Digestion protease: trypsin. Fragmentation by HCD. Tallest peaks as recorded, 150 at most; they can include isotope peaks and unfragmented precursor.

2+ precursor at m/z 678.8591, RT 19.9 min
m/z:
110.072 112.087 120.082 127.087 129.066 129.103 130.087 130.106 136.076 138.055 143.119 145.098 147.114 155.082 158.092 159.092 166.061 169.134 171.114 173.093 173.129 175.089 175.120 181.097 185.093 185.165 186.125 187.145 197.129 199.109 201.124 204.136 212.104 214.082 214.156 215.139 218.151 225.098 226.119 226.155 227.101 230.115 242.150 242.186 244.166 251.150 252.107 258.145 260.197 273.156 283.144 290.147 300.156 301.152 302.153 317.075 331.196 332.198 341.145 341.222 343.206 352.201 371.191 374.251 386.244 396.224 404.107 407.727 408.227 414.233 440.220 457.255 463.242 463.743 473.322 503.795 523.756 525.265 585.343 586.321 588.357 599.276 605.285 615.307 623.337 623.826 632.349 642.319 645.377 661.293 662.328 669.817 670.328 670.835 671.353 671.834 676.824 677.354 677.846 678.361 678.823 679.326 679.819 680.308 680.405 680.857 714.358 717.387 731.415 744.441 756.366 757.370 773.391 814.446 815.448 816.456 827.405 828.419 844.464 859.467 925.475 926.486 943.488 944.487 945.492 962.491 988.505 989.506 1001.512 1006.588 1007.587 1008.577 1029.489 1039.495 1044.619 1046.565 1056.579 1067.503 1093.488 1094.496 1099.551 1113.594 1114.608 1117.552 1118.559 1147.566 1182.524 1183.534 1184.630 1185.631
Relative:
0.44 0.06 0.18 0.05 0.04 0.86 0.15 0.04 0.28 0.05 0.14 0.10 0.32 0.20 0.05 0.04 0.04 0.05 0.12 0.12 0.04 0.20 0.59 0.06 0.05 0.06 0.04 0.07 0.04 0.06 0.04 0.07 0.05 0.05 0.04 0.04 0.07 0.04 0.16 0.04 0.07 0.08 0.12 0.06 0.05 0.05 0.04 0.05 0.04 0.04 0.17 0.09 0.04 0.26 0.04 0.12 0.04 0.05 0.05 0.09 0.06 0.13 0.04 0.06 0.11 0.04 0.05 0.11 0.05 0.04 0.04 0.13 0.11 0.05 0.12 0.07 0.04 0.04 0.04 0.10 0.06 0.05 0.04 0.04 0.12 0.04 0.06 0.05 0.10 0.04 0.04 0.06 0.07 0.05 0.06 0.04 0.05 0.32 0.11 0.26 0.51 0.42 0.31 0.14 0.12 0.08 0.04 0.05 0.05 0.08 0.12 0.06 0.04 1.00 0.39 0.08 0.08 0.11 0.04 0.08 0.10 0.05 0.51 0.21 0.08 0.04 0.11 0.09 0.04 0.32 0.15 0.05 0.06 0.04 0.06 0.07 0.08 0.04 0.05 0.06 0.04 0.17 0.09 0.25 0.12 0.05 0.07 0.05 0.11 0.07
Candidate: ATAGIEPEDVAKR, probability 99%
Elemental formula: C57H97N17O21
Explained intensity: 34%
Bond coverage: 9 of 12
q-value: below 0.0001
Marked peaks: 175.12: y1+ +R, 374.25: y3+ +AK, 473.32: y4+ +V, 717.39: y6+ +ED, 814.45: y7+ +P, 407.73: y7++, 943.49: y8+ +E, 1056.58: y9+ +I, 1113.59: y10+ +G, 1184.63: y11+ +A, 173.09: b2+ +AT, 301.15: b4+ +AG, 414.23: b5+ +I, 158.09: y1-NH3+, 925.48: y8-H2O+, 463.24: y8-H2O++, 155.08: b2-H2O+, 226.12: b3-H2O+, 283.14: b4-H2O+, 396.22: b5-H2O+, 525.27: b6-H2O+, 145.10: a2+, 273.16: a4+, 386.24: a5+, 212.10: int. TAG-H2O, 230.12: int. TAG, 242.15: int. AGI, 300.16: int. GIE, 371.19: int. AGIE, 112.09: imm(R-NH3), 302.15: b4+ iso1, 408.23: y7++ iso1, 463.74: y8-H2O++ iso1, 815.45: y7+ iso1, 816.46: y7+ iso2, 926.49: y8-H2O+ iso1, 944.49: y8+ iso1, 945.49: y8+ iso2, 1185.63: y11+ iso1